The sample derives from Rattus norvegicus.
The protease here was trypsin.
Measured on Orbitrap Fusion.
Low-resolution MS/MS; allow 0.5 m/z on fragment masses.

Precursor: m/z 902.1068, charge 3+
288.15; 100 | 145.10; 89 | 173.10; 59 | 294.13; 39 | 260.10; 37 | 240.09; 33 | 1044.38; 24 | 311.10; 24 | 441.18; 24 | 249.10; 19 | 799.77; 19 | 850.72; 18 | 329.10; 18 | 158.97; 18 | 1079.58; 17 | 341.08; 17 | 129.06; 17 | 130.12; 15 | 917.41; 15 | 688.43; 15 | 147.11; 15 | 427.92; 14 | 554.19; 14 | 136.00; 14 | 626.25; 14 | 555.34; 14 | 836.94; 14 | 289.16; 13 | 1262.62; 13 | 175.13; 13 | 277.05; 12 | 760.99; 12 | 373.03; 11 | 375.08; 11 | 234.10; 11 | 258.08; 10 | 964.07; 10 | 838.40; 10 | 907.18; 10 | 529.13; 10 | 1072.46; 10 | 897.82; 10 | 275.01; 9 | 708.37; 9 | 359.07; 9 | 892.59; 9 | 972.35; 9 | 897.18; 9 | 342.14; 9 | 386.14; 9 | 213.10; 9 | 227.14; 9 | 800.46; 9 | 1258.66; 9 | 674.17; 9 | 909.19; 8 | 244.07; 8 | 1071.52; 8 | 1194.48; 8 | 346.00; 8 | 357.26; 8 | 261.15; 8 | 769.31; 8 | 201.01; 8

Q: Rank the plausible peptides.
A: TASGDDAC(+57.02)NLTSFRPATLTVANFFK (0.99)

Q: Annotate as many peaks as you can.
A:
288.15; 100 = ? | 145.10; 89 = a2 | 173.10; 59 = b2 | 294.13; 39 = y2 | 260.10; 37 = b3 | 240.09; 33 = ? | 1044.38; 24 = ? | 311.10; 24 = ? | 441.18; 24 = y3 | 249.10; 19 = ? | 799.77; 19 = y14++ | 850.72; 18 = y15++ | 329.10; 18 = ? | 158.97; 18 = ? | 1079.58; 17 = y19++ | 341.08; 17 = ? | 129.06; 17 = y1-H2O | 130.12; 15 = ? | 917.41; 15 = ? | 688.43; 15 = ? | 147.11; 15 = y1 | 427.92; 14 = ? | 554.19; 14 = ? | 136.00; 14 = ? | 626.25; 14 = y5 | 555.34; 14 = ? | 836.94; 14 = ? | 289.16; 13 = ? | 1262.62; 13 = ? | 175.13; 13 = ? | 277.05; 12 = ? | 760.99; 12 = ? | 373.03; 11 = ? | 375.08; 11 = ? | 234.10; 11 = ? | 258.08; 10 = ? | 964.07; 10 = y17++ | 838.40; 10 = ? | 907.18; 10 = y16++ | 529.13; 10 = b6-H2O | 1072.46; 10 = ? | 897.82; 10 = ? | 275.01; 9 = ? | 708.37; 9 = y6-NH3 | 359.07; 9 = ? | 892.59; 9 = ? | 972.35; 9 = ? | 897.18; 9 = ? | 342.14; 9 = ? | 386.14; 9 = ? | 213.10; 9 = ? | 227.14; 9 = ? | 800.46; 9 = ? | 1258.66; 9 = ? | 674.17; 9 = ? | 909.19; 8 = ? | 244.07; 8 = ? | 1071.52; 8 = ? | 1194.48; 8 = y21++ | 346.00; 8 = ? | 357.26; 8 = ? | 261.15; 8 = ? | 769.31; 8 = ? | 201.01; 8 = ?

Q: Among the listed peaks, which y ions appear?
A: y1, y2, y3, y5, y14, y15, y16, y17, y19 and y21.

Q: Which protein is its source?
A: Dedicator of cytokinesis 7 (Dock7, A0A8I6ACL2), residues 450 to 474; number of other genes with the same peptide: 1.

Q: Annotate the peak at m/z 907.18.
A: m/z 907.18, ion y16++, the last 16 residues (LTSFRPATLTVANFFK), charge 2+.

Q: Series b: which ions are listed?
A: b2 and b3.